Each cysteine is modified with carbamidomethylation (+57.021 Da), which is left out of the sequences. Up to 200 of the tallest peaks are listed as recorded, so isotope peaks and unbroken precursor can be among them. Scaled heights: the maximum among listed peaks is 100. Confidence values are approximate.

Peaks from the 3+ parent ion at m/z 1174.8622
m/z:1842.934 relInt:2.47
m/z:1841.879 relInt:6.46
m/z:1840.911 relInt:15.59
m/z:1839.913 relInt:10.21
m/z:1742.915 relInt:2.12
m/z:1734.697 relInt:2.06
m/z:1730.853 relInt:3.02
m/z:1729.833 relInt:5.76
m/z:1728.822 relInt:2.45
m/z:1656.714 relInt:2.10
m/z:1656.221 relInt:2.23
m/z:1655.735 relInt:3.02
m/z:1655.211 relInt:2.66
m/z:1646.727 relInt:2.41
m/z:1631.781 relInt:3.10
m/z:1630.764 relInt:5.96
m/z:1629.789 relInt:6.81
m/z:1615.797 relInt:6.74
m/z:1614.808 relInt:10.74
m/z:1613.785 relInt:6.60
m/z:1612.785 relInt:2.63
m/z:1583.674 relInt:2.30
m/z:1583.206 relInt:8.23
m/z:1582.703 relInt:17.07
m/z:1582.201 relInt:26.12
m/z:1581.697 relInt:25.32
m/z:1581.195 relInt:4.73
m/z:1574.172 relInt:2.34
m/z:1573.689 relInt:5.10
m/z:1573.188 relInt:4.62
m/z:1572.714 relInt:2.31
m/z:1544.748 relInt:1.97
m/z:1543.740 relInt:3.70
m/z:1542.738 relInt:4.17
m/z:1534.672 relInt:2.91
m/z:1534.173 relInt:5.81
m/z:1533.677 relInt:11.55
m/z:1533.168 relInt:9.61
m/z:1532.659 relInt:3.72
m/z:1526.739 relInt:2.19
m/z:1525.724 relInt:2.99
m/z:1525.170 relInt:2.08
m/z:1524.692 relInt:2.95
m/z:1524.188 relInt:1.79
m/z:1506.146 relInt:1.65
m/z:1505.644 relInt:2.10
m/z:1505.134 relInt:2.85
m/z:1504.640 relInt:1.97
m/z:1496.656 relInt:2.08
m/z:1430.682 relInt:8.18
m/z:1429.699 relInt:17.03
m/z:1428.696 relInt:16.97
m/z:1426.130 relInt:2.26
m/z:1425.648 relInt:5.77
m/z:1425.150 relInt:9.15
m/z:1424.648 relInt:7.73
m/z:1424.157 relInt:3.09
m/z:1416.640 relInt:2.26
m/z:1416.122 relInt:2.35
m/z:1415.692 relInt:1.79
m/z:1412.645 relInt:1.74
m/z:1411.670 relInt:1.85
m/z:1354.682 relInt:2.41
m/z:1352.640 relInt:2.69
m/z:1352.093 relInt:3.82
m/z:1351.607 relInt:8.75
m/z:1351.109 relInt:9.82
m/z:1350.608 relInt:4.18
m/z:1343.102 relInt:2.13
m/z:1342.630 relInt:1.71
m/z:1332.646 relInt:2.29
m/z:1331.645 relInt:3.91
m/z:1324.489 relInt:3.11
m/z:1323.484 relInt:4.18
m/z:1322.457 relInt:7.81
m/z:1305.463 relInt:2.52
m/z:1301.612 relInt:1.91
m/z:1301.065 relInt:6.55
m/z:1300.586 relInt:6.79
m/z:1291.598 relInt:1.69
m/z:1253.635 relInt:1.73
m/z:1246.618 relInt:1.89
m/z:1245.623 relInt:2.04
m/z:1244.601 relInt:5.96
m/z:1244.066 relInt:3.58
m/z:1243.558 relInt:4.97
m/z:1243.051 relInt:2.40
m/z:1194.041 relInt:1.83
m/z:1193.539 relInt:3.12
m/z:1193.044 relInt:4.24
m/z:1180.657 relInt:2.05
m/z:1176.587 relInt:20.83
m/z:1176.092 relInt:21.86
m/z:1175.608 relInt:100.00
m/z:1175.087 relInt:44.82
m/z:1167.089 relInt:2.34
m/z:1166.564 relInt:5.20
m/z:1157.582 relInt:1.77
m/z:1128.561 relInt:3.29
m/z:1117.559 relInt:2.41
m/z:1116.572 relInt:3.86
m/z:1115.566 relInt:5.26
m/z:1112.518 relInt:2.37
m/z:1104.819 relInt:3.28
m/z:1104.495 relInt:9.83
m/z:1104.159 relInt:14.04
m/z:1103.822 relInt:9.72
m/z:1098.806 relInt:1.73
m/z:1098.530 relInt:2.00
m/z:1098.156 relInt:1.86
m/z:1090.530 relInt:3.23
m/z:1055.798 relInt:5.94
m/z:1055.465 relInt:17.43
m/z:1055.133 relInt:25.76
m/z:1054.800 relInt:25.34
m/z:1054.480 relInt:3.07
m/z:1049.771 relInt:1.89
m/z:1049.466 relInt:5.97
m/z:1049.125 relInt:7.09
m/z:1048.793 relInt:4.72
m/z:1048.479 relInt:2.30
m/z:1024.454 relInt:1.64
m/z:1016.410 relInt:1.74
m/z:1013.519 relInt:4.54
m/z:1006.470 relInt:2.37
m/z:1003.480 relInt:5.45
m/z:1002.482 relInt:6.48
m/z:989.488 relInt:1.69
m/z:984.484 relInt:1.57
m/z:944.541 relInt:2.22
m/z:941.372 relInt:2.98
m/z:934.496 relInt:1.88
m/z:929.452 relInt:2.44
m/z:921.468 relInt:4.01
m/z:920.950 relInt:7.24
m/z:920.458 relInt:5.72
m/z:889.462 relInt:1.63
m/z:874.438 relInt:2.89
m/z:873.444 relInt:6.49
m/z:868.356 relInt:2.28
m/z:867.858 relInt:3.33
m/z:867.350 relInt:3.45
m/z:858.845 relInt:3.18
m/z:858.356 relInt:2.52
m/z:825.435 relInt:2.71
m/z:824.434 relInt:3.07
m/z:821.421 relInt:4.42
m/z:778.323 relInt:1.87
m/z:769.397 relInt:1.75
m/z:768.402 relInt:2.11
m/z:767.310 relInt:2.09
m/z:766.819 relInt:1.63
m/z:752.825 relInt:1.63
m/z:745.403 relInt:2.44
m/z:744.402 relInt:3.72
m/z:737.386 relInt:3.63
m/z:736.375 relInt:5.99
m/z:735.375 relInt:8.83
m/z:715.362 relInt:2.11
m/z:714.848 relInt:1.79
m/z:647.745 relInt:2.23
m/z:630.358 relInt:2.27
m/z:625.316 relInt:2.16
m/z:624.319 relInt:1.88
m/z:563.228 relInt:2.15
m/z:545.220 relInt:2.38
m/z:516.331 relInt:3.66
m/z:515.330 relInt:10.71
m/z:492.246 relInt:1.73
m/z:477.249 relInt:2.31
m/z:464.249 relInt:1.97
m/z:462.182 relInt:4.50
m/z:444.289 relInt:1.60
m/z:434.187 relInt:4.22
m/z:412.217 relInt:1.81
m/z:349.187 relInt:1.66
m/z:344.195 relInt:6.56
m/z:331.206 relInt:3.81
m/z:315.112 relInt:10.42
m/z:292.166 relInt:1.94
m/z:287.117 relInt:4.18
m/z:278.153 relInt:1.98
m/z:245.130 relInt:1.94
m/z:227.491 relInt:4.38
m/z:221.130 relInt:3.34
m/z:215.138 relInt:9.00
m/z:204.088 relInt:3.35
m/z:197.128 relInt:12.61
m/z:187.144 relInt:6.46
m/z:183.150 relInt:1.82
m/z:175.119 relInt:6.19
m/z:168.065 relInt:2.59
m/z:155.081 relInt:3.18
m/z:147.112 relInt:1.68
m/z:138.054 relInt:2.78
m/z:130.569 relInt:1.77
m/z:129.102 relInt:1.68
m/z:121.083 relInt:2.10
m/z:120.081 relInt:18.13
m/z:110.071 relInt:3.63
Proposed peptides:
#1 ITFPGCFTNTCCSHPLSNPSELEENDAIGVR: high
Modifications: only the fixed ones
Elemental formula: C148H228N42O52S3
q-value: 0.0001
Protein's organism: Bos taurus
Measured neutral mass: 3521.565 Da
Explained peaks:
imm. H 110.07
imm. F 120.08
imm. F M+1 121.08
y1 175.12
a2 187.14
b2-H2O 197.13
b2 215.14
PGC internal 315.11
y3 331.21
b3-H2O 344.20
PLSN internal 412.22
y4 444.29
FPGC internal 462.18
y5 515.33
y5 M+1 516.33
PGCFT internal 563.23
y6 630.36
y13++ 714.85
y7 744.40
y7 M+1 745.40
y8 873.44
y17++ 920.46
y9-H2O 984.48
y9 1002.48
y9 M+1 1003.48
y10-NH3 1098.53
y20++ 1112.52
y10 1115.57
y10 M+1 1116.57
y22++ 1243.05
y22++ M+1 1243.56
y22++ M+2 1244.07
y11 1244.60
y12 1331.65
y12 M+1 1332.65
y24++ 1350.61
y24++ M+1 1351.11
y24++ M+2 1351.61
y13-NH3 1411.67
y25++ 1424.16
y25++ M+1 1424.65
y25++ M+2 1425.15
y25++ M+3 1425.65
y13 1428.70
y13 M+1 1429.70
b26++ 1504.64
b26++ M+1 1505.13
b26++ M+2 1505.64
b26++ M+3 1506.15
y14-NH3 1525.72
y14-NH3 M+1 1526.74
y27++ 1532.66
y27++ M+1 1533.17
y27++ M+2 1533.68
y27++ M+3 1534.17
y14 1542.74
y14 M+1 1543.74
y14 M+2 1544.75
y28++ 1581.20
y15 1629.79
y17 1839.91
y17 M+1 1840.91

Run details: Origin (species): Bos taurus. Sample details: strain: Holstein; material: rumen epithelium. Proteolysis: trypsin. Measured on Q Exactive HF (HCD).